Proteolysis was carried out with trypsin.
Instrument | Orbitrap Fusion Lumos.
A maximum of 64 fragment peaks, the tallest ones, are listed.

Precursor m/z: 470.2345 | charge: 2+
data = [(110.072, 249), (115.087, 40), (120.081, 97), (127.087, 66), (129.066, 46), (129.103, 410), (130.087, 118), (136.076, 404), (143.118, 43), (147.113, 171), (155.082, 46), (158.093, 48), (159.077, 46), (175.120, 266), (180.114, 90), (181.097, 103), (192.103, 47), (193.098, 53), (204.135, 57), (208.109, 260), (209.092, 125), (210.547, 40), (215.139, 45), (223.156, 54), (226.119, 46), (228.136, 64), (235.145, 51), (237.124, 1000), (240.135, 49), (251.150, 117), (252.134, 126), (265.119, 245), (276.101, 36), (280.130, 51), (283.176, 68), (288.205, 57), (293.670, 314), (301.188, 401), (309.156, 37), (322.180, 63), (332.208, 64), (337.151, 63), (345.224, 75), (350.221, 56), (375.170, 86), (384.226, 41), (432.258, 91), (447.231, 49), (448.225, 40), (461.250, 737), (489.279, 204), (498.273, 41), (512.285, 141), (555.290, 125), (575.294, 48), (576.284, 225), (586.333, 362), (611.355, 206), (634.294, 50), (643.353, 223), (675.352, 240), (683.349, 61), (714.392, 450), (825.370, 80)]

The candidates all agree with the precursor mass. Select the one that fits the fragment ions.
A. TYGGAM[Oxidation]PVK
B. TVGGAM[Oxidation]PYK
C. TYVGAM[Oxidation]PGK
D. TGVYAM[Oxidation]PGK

Choice C (TYVGAM[Oxidation]PGK). Looking at matched b and y ions, we get 3 for A, 1 for B, 7 for C and 5 for D.

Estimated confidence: secure
Identified fragments: 129.103 y1-H2O | 130.087 y1-NH3 | 136.076 Y immonium | 147.113 y1 | 204.135 y2 | 228.136 VGA internal | 237.124 a2 | 265.119 b2 | 276.101 GAM[Oxidation] internal | 280.130 y6-NH3++ | 283.176 y3-H2O | 301.188 y3 | 375.170 VGAM[Oxidation] internal | 384.226 y4-CH4SO | 448.225 y4 | 512.285 y6-CH4SO | 576.284 y6 | 611.355 y7-CH4SO | 675.352 y7